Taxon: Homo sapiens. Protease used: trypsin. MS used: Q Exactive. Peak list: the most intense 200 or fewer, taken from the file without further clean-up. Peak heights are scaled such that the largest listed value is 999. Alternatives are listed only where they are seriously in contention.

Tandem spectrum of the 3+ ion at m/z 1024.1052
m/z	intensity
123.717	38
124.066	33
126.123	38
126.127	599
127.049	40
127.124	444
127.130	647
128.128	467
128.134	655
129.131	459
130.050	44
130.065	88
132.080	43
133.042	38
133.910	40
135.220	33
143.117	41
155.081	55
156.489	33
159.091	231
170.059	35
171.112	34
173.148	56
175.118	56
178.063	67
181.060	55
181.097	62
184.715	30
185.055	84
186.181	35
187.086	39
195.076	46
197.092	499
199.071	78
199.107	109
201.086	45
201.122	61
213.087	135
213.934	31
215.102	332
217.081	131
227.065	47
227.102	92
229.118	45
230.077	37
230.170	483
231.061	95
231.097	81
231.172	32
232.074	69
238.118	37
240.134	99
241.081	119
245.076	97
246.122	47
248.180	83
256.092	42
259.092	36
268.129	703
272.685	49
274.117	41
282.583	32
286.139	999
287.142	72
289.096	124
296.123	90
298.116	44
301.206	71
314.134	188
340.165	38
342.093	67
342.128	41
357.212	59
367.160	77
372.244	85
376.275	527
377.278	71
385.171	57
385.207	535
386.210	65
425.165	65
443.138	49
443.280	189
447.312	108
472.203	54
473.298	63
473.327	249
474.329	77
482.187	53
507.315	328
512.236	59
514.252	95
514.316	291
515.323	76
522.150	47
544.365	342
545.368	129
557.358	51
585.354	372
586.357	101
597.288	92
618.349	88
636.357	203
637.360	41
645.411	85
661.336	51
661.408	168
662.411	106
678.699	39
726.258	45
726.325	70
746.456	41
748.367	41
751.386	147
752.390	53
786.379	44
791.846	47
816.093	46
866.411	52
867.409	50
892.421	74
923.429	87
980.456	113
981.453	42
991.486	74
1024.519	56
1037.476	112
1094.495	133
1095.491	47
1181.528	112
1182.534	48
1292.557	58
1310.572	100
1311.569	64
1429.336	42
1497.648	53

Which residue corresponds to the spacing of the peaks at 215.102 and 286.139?
Gap 71.037: alanine (A), residue mass 71.037.

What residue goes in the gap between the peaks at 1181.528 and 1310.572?
The distance between the peaks is 129.044, which fits the residue mass of glutamate (E), 129.043.

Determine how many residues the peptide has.
Peptide length = 27 residues.

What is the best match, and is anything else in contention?
(+42.01)-ATAVETEAC(+57.02)QPTDASWESGGGGDDEMK(+229.16) (confident, 99%)

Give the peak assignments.
y1 376.275
y2 507.315
y3 636.357
y4 751.386
y5 866.411
y6 923.429
y7 980.456
y8 1037.476
y9 1094.495
y10 1181.528
y11 1310.572
b2 215.102
b3 286.139
b4 385.207
b5 514.252
y3-H2O 618.349
y11-H2O 1292.557
b2-H2O 197.092
b3-H2O 268.129
b6-H2O 597.288
b7-H2O 726.325
a4 357.212
internal AV-CO 143.117
internal AV 171.112
internal PT-H2O 181.097
internal TD-H2O 199.071
internal PT 199.107
internal EA 201.086
internal VE-CO 201.122
internal ET-H2O 213.087
internal TD 217.081
internal DE-H2O 227.065
internal VE 229.118
internal GGD 230.077
internal DD 231.061
internal ET 231.097
internal AC(+57.02) 232.074
internal DE 245.076
internal SW-CO 246.122
internal SW 274.117
internal C(+57.02)Q 289.096
internal PTD-H2O 296.123
internal PTD 314.134
internal PTDA 385.171
internal PTDAS 472.203
immonium C(cam) 133.042
immonium W 159.091
intact tag 230.170
reporter 126.123
reporter 126.127
reporter 127.124
reporter 127.130
reporter 128.128
reporter 128.134
reporter 129.131
intact tag 13C 231.172
b3 13C 287.142
y1 13C 377.278
b4 13C 386.210
y3 13C 637.360
y4 13C 752.390
y5 13C 867.409
y7 13C 981.453
y9 13C 1095.491
y10 13C 1182.534
y11 13C 1311.569

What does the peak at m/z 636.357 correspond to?
The m/z 636.357 peak is y3, meaning the last 3 residues (EMK), charge 1+.

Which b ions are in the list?
b2, b3, b4 and b5.